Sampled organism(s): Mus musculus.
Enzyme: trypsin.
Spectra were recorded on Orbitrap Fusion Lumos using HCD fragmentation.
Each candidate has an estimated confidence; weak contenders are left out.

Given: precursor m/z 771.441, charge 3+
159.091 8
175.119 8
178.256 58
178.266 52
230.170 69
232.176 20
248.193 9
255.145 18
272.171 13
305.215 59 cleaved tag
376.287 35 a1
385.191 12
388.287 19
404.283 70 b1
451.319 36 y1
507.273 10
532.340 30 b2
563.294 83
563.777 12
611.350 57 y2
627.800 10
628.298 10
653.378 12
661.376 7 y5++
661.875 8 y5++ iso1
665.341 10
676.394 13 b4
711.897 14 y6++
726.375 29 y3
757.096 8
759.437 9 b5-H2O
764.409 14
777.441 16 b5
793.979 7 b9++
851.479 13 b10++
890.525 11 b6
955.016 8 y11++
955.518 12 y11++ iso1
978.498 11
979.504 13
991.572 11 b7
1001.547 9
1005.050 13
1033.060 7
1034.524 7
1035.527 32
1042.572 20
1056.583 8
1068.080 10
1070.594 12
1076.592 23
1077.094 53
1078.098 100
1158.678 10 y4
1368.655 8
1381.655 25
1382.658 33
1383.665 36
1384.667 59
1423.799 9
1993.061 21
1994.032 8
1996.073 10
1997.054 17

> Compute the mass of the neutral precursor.
Result 2311.301 Da; calc: (m/z − 1.00728) × 3.

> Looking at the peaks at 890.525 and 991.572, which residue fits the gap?
The separation is 101.047, consistent with threonine (T) at residue mass 101.048.

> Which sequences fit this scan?
1) [TMTpro]-VQGSTLTYK[TMTpro]DC[Carbamidomethyl]K[TMTpro] (99%)
Probable co-eluting peptide: [TMTpro]-SDSAVVDGSFPR (2+), giving 175.119: y1; 272.171: y2; 507.273: b2; 563.294: y5; 665.341: b4; 764.409: b5; 978.498: b7; 1034.524: y10; 1035.527: b8